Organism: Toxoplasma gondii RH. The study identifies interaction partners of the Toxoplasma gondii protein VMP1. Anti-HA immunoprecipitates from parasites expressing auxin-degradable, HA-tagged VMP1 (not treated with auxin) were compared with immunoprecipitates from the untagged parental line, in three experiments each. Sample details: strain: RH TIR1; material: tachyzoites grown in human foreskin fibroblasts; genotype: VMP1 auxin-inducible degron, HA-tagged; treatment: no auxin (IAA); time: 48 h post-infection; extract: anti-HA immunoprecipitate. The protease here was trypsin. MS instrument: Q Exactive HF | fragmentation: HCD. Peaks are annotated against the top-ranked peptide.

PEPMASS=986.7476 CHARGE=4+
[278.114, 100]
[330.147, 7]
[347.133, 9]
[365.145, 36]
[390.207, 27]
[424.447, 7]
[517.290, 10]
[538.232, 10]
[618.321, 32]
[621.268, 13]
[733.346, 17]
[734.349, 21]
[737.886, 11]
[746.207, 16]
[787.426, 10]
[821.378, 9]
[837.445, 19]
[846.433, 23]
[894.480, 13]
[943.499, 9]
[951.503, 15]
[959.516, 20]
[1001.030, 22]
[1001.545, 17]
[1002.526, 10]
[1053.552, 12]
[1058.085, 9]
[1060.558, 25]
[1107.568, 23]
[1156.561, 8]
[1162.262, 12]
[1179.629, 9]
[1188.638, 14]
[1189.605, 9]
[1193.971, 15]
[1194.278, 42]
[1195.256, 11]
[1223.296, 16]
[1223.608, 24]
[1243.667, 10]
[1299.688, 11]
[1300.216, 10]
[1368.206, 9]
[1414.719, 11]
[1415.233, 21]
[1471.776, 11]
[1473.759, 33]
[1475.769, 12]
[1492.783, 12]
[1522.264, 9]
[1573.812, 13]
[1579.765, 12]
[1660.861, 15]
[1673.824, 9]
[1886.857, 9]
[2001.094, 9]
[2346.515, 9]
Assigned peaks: b2 at 278.114, b3-H2O at 347.133, b3 at 365.145, y3 at 390.207, int PYYN at 538.232, y5 at 618.321, y6 at 733.346, y15++ at 837.445, y7 at 846.433, y25+++ at 943.499, y17++ at 951.503, y8 at 959.516, y18++ at 1001.030, y9 at 1060.558, y10 at 1188.638, b32+++ at 1223.608, y23++ at 1299.688, y25++ at 1414.719, y13 at 1473.759, y18 at 2001.094
Candidates: {"NYSPYYNTIDDLKDQIVDLTVGNNKTLLDIDNTR": "probable, 90%"}
PTMs: none; Chemical formula: C172H271N45O61; Mass error: +3.2 ppm; Cleavages seen: 16 of 33; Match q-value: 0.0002; Precursor neutral mass: 3942.961 Da; Residues the ladder does not order: N1-Y2, P4-I9, L12-I16, D18-L19, T20-V21, G22-N24, I30-D31, T33-R34